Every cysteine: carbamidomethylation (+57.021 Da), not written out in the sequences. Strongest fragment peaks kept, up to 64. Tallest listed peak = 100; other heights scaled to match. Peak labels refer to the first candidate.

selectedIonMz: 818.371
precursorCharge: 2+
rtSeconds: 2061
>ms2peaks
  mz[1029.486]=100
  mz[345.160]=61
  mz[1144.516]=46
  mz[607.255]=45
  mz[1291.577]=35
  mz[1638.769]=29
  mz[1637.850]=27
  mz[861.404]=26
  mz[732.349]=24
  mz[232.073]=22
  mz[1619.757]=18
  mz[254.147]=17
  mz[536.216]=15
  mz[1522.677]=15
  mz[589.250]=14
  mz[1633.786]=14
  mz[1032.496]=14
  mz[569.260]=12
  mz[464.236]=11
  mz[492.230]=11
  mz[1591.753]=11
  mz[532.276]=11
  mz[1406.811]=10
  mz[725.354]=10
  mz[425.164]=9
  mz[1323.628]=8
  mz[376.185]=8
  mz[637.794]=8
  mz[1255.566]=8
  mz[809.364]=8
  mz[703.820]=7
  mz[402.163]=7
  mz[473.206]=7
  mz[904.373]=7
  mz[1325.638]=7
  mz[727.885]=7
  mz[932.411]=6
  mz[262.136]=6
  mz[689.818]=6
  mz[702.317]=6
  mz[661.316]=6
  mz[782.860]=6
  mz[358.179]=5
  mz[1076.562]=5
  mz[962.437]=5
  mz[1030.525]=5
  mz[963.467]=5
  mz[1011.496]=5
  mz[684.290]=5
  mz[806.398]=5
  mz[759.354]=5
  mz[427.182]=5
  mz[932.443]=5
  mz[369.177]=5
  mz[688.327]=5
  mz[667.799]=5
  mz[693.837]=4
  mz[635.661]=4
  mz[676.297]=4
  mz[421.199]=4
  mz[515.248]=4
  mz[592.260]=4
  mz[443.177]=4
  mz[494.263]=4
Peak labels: 232.073 = b(2); 262.136 = y(2); 345.160 = b(3); 369.177 = internal PAEA; 376.185 = internal LFD; 464.236 = a(4); 492.230 = b(4); 515.248 = y(10)++; 532.276 = y(5); 536.216 = internal CLFD; 569.260 = internal PAEAEA; 589.250 = b(5)-H2O; 607.255 = b(5); 661.316 = y(6); 693.837 = y(13)-H2O++; 732.349 = y(7); 782.860 = y(14)++; 809.364 = precursor-H2O++; 861.404 = y(8); 904.373 = b(8); 932.443 = y(9); 1029.486 = y(10); 1144.516 = y(11); 1291.577 = y(12)
Candidate sequences:
#1 ACLFDPAEAEAAQDK | almost certain
Mods: only the fixed ones | Chemical formula: C69H106N18O26S | Calculated mass: 1634.7246 Da | Order taken from the database: A11-Q13, D14-K15

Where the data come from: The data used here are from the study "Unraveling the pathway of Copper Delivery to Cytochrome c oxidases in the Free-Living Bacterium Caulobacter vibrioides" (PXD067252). Source species: Caulobacter vibrioides NA1000. Recorded for this sample: strain: NA1000; material: whole cells. Digested with trypsin. The mass spectrometer used for acquisition was timsTOF Pro.